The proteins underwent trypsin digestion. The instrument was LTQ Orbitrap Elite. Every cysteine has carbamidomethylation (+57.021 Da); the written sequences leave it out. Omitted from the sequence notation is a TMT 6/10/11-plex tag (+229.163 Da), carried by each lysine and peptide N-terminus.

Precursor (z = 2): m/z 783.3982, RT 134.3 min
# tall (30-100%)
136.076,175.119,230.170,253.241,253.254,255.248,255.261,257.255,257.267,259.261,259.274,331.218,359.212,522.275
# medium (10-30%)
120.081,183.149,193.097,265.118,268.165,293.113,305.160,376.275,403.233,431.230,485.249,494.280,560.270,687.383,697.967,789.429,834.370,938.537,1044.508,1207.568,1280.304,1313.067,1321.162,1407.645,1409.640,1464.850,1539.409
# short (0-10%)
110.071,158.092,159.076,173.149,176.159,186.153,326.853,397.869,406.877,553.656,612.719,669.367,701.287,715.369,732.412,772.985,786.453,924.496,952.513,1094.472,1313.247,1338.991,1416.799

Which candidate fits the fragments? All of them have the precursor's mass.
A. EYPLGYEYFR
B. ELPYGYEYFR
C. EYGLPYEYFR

A
Matched b and y ions: 10 for A, 8 for B and 8 for C.

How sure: almost certain
Explained peaks:
175.119  y1
485.249  y3
834.370  y6
1044.508  y8
1207.568  y9
359.212  b1
522.275  b2
732.412  b4
789.429  b5
952.513  b6
158.092  y1-NH3
305.160  y2-NH3
331.218  a1
494.280  a2
924.496  a6
268.165  PLG internal
431.230  YPLG internal
560.270  PLGYE internal
120.081  immonium F
136.076  immonium Y
230.170  tag ion